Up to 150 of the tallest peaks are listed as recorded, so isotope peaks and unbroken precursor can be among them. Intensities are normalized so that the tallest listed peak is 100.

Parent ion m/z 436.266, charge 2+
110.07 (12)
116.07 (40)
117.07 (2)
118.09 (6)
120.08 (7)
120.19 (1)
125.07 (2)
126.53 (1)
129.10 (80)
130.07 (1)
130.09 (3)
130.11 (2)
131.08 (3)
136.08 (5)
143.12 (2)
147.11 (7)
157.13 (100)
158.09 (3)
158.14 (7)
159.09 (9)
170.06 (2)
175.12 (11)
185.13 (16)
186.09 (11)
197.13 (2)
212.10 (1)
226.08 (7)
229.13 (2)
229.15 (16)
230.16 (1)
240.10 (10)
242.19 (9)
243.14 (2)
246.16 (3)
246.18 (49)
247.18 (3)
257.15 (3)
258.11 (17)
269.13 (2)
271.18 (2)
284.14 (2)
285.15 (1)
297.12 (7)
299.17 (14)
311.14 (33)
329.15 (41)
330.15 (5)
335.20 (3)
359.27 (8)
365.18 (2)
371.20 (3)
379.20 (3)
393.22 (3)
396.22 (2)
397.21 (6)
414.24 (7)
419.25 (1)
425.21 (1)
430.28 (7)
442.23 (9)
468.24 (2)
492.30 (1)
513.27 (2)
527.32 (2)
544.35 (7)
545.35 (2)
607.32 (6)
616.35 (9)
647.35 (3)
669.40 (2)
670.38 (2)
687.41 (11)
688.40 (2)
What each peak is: y1+ at 118.09 | y2+ at 246.18 | y3+ at 359.27 | y5+ at 544.35 | y6+ at 687.41 | b2+ at 185.13 | b4+ at 442.23 | b5+ at 513.27 | y2-NH3+ at 229.15 | y5-NH3+ at 527.32 | y6-H2O+ at 669.40 | y6-NH3+ at 670.38 | y6-H2O++ at 335.20 | b4-NH3+ at 425.21 | a2+ at 157.13 | a4+ at 414.24 | internal-NAI at 299.17 | internal-E[Methyl]NA-H2O at 311.14 | internal-E[Methyl]NA at 329.15 | internal-LE[Methyl]N at 371.20 | a2+ isotope at 158.14 | y2-NH3+ isotope at 230.16 | y2+ isotope at 247.18 | internal-E[Methyl]NA isotope at 330.15 | y5+ isotope at 545.35
Sequence: ALE[Methyl]NAIKV
Chance of being right: 0.90
Could also be: none
Modifications: methylation on E3 | Molecular formula: C39H70N10O12 | Bonds covered: 6 of 7 | Order not fixed by the main ion series: A1-L2

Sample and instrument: Sample organism: Neurospora crassa. Sample details: strain: FGSC 2489; genotype: wild type; medium: Vogel's salts, pre-grown on 2% sucrose; treatment: cellobiose; dose: 0.5%; time: 2 minute. The peptides come from proteins digested with trypsin. Note that the instrument was Q Exactive.